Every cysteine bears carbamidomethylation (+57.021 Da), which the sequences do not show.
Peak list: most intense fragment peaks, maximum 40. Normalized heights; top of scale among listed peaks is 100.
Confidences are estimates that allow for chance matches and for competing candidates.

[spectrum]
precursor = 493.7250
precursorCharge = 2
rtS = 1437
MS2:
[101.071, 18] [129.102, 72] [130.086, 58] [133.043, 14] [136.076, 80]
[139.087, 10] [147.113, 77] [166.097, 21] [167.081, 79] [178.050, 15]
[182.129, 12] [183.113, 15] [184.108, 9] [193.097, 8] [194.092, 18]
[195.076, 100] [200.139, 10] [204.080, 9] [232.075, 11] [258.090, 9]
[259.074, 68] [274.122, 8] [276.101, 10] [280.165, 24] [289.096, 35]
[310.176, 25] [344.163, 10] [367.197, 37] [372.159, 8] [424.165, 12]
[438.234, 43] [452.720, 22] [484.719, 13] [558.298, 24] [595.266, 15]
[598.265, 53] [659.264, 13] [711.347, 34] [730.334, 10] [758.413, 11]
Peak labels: 101.071 [a1], 129.102 [y1-18], 130.086 [y1-17], 133.043 [C(cam) immonium], 136.076 [Y immonium], 147.113 [y1], 204.080 [internal CA-28], 232.075 [internal CA], 258.090 [b2-18], 259.074 [b2-17], 274.122 [internal IC], 276.101 [b2], 289.096 [internal CAG], 310.176 [y2], 367.197 [y3], 372.159 [b3-17], 438.234 [y4], 484.719 [prec-18^2], 598.265 [y5], 659.264 [b6-18], 711.347 [y6]
What it could be:
  QM[Oxidation]ICAGYK (99%)
Elemental formula: C41H67N11O13S2; Precursor mass error: -0.7 ppm; Intensity explained: 62%; From protein: Plasma kallikrein (Klkb1, P26262); Location: 560-567

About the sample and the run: organism=Mus musculus. Sample conditions: strain: CD1; material: plasma; extract: heparin-bound fraction; health: normal pancreas. Protease: trypsin. Recorded on Q Exactive.